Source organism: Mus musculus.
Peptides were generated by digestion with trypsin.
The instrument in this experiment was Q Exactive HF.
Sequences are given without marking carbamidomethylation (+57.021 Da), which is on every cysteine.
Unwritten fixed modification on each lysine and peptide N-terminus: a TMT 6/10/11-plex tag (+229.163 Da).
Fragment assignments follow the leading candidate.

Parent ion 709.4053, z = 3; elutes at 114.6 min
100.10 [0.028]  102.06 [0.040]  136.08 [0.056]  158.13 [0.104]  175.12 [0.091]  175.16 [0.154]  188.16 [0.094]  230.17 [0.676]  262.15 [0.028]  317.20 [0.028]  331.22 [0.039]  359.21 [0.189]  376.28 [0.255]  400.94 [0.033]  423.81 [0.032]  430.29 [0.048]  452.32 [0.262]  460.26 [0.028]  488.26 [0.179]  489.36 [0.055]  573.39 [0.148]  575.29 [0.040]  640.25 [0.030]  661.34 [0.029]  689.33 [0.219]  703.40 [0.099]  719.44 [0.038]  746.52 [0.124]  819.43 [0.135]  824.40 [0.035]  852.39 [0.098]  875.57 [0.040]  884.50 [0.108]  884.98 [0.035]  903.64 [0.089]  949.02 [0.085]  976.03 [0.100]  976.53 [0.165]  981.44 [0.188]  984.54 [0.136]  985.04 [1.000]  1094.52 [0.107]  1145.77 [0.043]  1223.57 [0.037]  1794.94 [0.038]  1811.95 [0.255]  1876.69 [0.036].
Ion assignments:
y1	376.28
y2	489.36
y3++	423.81
y4	903.64
y4++	452.32
y6	1145.77
y6++	573.39
y8++	719.44
y11++	884.50
b1	359.21
b2	488.26
b3	575.29
b4	689.33
b5	852.39
b6	981.44
b7	1094.52
b8	1223.57
b10++	819.43
a1	331.22
a2	460.26
a4	661.34
a5	824.40
p-H2O+++	703.40
E immonium	102.06
Y immonium	136.08
cleaved tag	230.17
First choice: EESNYELEGKIK (confidence 99%)
Modifications: only the fixed ones | Elemental formula: C86[13C]12H159N18[15N]3O30 | Error: +3.1 ppm | Matched intensity: 55% | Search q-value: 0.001 | Order not fixed by the main ion series: none